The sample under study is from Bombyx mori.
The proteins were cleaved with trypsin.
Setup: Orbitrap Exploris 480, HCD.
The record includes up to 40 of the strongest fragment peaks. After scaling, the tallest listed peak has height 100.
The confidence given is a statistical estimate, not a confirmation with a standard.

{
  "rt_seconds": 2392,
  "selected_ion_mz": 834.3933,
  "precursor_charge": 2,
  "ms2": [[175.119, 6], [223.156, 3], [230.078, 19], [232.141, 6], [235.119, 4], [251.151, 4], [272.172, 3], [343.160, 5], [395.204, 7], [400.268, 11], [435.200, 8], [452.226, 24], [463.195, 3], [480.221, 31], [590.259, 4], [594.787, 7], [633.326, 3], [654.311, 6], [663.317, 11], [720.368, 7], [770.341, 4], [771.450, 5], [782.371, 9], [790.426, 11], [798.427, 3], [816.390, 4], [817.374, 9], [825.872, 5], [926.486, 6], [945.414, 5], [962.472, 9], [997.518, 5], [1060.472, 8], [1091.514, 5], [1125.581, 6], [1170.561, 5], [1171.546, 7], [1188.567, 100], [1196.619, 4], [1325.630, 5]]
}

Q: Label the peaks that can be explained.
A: 400.27 = y3; 790.43 = y6; 962.47 = y8; 1091.51 = y9; 1188.57 = y10; 594.79 = y10 2+; 1325.63 = y11; 663.32 = y11 2+; 230.08 = b2; 343.16 = b3; 480.22 = b4; 1170.56 = y10-H2O; 1171.55 = y10-NH3; 654.31 = y11-H2O 2+; 463.20 = b4-NH3; 452.23 = a4; 223.16 = internal LH-CO; 235.12 = internal HP; 251.15 = internal LH

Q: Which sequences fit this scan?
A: DNLHPEGDFQDRPK
Chance of being right: 99%

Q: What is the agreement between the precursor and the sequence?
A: The calculated m/z is 834.3922, so the error is +1.3 ppm.